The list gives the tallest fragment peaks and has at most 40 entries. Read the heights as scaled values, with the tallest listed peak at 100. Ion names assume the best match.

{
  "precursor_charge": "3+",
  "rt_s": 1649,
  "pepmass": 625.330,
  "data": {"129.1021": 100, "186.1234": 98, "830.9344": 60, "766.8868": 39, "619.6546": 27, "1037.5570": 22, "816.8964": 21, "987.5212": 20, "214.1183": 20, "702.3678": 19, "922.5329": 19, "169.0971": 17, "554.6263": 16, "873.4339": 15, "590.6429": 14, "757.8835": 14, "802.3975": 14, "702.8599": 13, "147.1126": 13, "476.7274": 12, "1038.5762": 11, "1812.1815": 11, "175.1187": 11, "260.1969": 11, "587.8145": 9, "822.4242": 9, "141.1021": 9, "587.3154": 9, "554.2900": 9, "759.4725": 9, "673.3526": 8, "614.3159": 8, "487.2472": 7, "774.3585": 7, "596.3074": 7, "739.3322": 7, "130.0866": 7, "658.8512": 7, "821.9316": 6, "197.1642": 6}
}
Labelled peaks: y1-H2O = 129.1021, a2 = 186.1234, y14++ = 830.9344, y13++ = 766.8868, precursor-NH3+++ = 619.6546, y8 = 1037.5570, b2 = 214.1183, y12++ = 702.3678, y7 = 922.5329, y14+++ M+1 = 554.6263, y13-H2O++ = 757.8835, y1 = 147.1126, b9++ = 476.7274, y2 = 260.1969, y9++ = 587.8145, y14-NH3++ = 822.4242, y15+++ = 587.3154, y14+++ = 554.2900, y6 = 759.4725, y1-NH3 = 130.0866, y11++ = 658.8512, y14-H2O++ = 821.9316
Best hit: NVKESAAHDYTLRELK
Probability correct: 0.99
Modified residues: none
Theoretical neutral mass: 1872.9694 Da
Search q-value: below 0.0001
Neutral mass: 1872.968 Da
Stretches of unproven order: T11-E14

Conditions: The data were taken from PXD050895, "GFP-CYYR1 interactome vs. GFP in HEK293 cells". Material from Homo sapiens was analysed. Protease: trypsin. Fragmentation by HCD; spectra measured on Q Exactive HF-X.